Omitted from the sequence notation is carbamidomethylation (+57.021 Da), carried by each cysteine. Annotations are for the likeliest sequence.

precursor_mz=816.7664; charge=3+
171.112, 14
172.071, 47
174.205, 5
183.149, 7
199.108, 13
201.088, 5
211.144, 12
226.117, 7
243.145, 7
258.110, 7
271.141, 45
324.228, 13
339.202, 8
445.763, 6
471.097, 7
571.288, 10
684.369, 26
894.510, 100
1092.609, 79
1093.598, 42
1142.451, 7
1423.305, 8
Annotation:
y4	571.288
y5	684.369
y7	894.510
y9	1092.609
b2	172.071
b3	271.141
a3	243.145
int GL	171.112
int LP-CO	183.149
int PT	199.108
int AE	201.088
int LP	211.144
int AEG	258.110
int PII	324.228
Match: GNVLSLECIAEGLPTPIIYW(kyn)AK
Match confidence: 40%
Measured neutral mass: 2447.277 Da

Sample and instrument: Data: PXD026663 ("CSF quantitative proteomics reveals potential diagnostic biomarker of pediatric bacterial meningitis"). The sample was taken from Homo sapiens. Sample details: material: cerebrospinal fluid. Protease: trypsin. Acquisition instrument: Q Exactive. Note that fragments of known charge are reported as if singly charged.